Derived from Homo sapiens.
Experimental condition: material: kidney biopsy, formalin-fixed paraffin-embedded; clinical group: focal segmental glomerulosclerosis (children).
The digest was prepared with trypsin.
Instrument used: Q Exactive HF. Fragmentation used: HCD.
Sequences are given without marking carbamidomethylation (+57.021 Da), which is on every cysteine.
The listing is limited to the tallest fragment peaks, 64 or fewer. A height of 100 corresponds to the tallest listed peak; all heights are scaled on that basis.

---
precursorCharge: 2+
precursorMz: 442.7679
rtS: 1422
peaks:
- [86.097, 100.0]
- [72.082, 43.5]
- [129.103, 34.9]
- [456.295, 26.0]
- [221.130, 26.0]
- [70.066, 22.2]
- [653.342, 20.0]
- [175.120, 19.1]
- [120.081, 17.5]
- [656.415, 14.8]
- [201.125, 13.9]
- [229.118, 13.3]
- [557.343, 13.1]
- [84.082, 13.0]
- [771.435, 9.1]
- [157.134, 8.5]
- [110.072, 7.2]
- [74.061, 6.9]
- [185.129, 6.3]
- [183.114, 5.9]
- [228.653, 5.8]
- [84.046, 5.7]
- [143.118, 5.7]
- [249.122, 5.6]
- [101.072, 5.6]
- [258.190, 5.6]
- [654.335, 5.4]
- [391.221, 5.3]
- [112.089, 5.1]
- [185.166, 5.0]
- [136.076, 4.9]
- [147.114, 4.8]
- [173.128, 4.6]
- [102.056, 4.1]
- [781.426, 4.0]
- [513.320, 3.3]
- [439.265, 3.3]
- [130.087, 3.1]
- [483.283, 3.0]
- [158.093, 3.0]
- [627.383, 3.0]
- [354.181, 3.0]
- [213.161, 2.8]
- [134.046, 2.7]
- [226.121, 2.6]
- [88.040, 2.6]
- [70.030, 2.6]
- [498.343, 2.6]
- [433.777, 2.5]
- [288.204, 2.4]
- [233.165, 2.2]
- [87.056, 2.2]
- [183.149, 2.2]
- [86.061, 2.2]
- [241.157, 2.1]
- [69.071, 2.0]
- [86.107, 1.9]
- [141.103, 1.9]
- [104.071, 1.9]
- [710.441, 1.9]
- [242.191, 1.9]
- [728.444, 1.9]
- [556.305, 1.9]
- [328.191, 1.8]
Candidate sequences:
  LN[Deamidated]VTPLAR - 98%
Modifications: deamidation on N2 | Molecular formula: C39H69N11O12 | Theoretical neutral mass: 883.5127 Da | Intensity explained: 55% | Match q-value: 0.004 | Neutral mass: 883.521 Da
Fragment assignments:
mz,ion
86.10,immonium L/I
72.08,immonium V
456.30,y4
70.07,immonium P
175.12,y1
656.42,y6
201.13,a2
229.12,b2
557.34,y5
771.44,y7
157.13,int. LA-CO
74.06,immonium T
185.13,int. LA
228.65,y4++
112.09,immonium R-NH3
439.27,y4-NH3
158.09,y1-NH3
328.19,b3